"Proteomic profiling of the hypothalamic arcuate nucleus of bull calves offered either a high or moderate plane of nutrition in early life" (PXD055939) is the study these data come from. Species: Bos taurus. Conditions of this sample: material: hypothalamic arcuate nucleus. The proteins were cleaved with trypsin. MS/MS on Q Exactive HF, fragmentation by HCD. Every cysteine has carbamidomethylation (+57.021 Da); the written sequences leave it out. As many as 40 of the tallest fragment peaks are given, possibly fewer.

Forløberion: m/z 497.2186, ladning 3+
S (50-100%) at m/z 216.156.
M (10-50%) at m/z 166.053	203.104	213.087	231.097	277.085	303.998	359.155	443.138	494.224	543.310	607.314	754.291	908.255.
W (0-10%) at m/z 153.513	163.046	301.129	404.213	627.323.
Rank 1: CQHAQEELAEM(+15.99)K (0.90)
Molecular formula: C59H96N18O23S2; Calculated monoisotopic mass: 1488.6337 Da; Precursor mass error: +0.2 ppm; Intensity explained: 15%; Backbone bonds with an ion: 3 of 11; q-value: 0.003; Protein match: Retinoic acid induced 14 (RAI14, F1N0H4); Location: 901-912; Protein's organism: Bos taurus; Observed mass: 1488.634 Da; Order not fixed by the main ion series: C1-E6, A9-K12
Fragment annotation: 494.224 y4, 543.310 y5-CH4SO, 607.314 y5, 754.291 b6